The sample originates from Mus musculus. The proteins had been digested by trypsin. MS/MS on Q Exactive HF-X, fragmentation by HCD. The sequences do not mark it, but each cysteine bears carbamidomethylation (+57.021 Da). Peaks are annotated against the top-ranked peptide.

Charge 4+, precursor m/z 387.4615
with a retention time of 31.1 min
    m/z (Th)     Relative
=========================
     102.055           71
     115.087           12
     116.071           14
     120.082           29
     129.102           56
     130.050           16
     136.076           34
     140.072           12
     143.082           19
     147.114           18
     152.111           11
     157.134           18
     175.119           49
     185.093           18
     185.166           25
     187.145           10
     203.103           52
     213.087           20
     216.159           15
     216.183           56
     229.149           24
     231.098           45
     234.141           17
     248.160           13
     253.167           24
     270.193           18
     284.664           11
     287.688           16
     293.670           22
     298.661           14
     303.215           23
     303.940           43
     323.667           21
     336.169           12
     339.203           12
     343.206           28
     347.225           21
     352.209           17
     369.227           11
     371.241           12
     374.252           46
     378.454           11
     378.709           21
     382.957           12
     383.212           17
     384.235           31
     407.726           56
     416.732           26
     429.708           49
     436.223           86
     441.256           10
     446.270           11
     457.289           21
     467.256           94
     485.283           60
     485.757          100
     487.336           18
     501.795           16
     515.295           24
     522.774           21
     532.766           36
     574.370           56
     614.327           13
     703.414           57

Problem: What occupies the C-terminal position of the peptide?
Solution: Arginine (R)

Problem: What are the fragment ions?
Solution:
175.119	y1 +R
303.215	y2 +K
152.111	y2 2+
374.252	y3 +A
487.336	y4 +L
574.370	y5 +S
287.688	y5 2+
703.414	y6 +E
352.209	y6 2+
416.732	y7 2+ +E
467.256	y8 2+ +T
270.193	b2 +LR
384.235	b3 +N
485.283	b4 +T
614.327	b5 +E
343.206	y6-H2O 2+
407.726	y7-H2O 2+
522.774	y9-H2O 2+
253.167	b2-NH3
234.141	b4-H2O 2+
298.661	b5-H2O 2+
457.289	a4
382.957	precursor-H2O 4+
102.055	imm. E
383.212	precursor-H2O 4+ isotope

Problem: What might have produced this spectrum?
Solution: LRNTETEESLAKR (99%)